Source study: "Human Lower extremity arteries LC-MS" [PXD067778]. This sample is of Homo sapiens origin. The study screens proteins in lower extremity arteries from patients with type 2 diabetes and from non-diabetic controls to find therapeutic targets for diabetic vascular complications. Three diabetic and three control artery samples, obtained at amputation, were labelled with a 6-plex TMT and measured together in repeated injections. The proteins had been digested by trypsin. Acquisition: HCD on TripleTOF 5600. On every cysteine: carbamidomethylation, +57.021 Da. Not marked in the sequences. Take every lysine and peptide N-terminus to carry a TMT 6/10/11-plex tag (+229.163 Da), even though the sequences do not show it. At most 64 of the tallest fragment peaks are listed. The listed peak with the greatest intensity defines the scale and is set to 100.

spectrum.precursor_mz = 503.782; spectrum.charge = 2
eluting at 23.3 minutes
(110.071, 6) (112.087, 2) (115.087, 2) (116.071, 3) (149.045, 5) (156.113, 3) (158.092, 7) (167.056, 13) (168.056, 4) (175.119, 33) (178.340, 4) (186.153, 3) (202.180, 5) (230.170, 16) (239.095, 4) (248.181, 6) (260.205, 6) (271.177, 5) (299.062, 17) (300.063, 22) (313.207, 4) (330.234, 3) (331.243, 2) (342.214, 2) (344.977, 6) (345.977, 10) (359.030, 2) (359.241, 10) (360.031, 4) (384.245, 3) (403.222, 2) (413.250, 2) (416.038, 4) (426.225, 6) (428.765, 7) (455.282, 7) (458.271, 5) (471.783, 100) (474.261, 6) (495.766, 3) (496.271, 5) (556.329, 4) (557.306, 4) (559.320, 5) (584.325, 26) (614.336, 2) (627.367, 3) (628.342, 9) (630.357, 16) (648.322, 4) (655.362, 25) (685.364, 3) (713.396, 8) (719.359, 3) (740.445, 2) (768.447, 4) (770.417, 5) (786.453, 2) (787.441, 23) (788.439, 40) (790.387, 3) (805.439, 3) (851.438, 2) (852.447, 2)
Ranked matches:
1. M[Oxidation]AAEALR, probability 99%
PTMs: oxidation on M1; Elemental formula: C39[13C]4H76N11[15N]O13S; Explained intensity: 48%; Bonds covered: 5 of 6; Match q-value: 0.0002; Neutral mass: 1005.549 Da; Order taken from the database: A3-E4
What each peak is:
471.783  parent-CH4SO++
175.119  y_1
584.325  b_4-CH4SO
655.362  b_5-CH4SO
230.170  tag ion
630.357  y_6
359.241  y_3
455.282  b_3-CH4SO
158.092  y_1-NH3
271.177  y_2-NH3
559.320  y_5
648.322  b_4
768.447  b_6-CH4SO
384.245  b_2-CH4SO
719.359  b_5
112.087  imm R-NH3
342.214  y_3-NH3